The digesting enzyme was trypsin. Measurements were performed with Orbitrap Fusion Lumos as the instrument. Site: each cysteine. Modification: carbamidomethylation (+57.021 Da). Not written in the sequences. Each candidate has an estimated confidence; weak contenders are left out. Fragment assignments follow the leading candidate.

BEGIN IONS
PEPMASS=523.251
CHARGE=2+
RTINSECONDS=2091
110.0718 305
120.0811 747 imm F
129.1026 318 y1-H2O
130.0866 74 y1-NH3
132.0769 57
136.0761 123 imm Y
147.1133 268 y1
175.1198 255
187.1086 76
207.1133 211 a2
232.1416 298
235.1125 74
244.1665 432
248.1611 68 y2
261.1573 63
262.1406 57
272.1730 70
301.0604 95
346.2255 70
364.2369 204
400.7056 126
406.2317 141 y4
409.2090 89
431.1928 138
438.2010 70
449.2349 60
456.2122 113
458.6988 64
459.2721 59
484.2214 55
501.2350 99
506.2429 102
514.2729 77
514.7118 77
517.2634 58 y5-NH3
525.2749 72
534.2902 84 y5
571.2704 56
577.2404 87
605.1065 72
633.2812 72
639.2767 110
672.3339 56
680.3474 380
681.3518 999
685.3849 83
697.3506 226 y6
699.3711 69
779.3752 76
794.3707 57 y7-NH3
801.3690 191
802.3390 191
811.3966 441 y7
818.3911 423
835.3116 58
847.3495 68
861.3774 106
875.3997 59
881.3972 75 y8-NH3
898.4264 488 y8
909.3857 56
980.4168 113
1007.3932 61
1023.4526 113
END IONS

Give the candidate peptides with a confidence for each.
FSNYQSATK
ID confidence: 0.99